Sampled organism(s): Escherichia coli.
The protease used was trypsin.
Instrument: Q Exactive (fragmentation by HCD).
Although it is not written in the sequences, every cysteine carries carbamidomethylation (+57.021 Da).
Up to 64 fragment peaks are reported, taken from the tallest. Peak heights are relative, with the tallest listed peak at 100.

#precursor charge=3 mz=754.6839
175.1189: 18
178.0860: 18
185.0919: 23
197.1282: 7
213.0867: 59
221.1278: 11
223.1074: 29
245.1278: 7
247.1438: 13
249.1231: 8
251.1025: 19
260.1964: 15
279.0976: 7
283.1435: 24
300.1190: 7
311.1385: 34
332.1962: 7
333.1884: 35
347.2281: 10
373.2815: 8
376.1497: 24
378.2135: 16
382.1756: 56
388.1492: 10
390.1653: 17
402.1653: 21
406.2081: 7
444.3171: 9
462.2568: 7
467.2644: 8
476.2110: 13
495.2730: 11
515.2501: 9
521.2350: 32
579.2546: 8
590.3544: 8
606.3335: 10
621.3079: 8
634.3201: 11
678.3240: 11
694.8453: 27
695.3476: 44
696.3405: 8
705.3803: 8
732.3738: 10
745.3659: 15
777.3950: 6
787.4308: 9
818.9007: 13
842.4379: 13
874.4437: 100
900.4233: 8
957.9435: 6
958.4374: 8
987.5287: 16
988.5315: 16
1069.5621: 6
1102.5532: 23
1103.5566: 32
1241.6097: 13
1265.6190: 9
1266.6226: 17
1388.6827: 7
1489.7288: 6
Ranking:
  YSPDYFTFGDVQHDKDTVK, high
Elemental formula: C103H144N24O34; Explained intensity: 24%; Bond coverage: 13 of 18; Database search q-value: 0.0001; Precursor neutral mass: 2261.030 Da
Ion assignments:
ion	m/z
y12 2+ isotope	695.35
a2	223.11
y12 2+	694.85
b2	251.10
y13 2+	745.37
y11	1241.61
y7	842.44
y14 2+	818.90
y3	347.23
y5	590.35
y6	705.38
y15 2+	900.42
y16 2+ isotope	958.44
y11 2+	621.31
y12	1388.68
y4	462.26
y13	1489.73
y9	1069.56
y16 2+	957.94